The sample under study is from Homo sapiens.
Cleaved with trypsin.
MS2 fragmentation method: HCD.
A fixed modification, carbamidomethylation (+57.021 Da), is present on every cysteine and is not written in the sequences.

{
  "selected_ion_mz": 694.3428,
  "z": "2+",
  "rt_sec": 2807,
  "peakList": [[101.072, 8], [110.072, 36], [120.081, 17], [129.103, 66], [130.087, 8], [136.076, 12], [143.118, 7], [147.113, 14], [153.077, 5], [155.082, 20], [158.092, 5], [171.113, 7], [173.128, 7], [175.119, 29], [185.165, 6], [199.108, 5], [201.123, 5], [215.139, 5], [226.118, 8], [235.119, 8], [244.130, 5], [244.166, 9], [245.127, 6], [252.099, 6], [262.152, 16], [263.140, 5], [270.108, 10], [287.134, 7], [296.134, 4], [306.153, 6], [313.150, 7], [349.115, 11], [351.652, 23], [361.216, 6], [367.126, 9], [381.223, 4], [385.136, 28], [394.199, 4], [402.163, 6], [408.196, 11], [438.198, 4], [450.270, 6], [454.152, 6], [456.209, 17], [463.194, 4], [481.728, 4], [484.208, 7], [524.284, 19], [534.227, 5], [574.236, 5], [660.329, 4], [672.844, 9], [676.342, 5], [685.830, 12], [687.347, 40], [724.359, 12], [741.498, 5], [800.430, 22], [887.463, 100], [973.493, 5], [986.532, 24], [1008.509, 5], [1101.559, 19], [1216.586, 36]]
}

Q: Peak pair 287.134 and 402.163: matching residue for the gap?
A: The residue mass of aspartate (D) is 115.027, which matches the gap of 115.029.

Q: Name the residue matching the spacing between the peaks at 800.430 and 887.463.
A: The separation is 87.033, consistent with serine (S) at residue mass 87.032.

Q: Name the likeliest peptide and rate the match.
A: (carb)-KDDVSIYYVSR
Estimated probability: 90%

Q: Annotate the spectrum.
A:
- Y immonium, 136.076
- y1-NH3, 158.092
- int SI-CO, 173.128
- y1, 175.119
- int SI, 201.123
- y2-NH3, 245.127
- y2, 262.152
- int YV, 263.140
- b2-NH3, 270.108
- b2, 287.134
- y3, 361.216
- b3-NH3, 385.136
- b3, 402.163
- b4-NH3, 484.208
- y4, 524.284
- precursor-NH3(2+), 685.830
- y5, 687.347
- y6, 800.430
- y7, 887.463
- y8, 986.532
- y9, 1101.559
- y10, 1216.586

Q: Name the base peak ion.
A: m/z 887.463 is due to y7, that is, the last 7 residues (SIYYVSR), charge 1+.

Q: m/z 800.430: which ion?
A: The signal at m/z 800.430 corresponds to y6, namely the last 6 residues (IYYVSR), charge 1+.

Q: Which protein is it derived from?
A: Long-chain fatty acid transport protein 2 (SLC27A2, O14975), residues 174 to 184.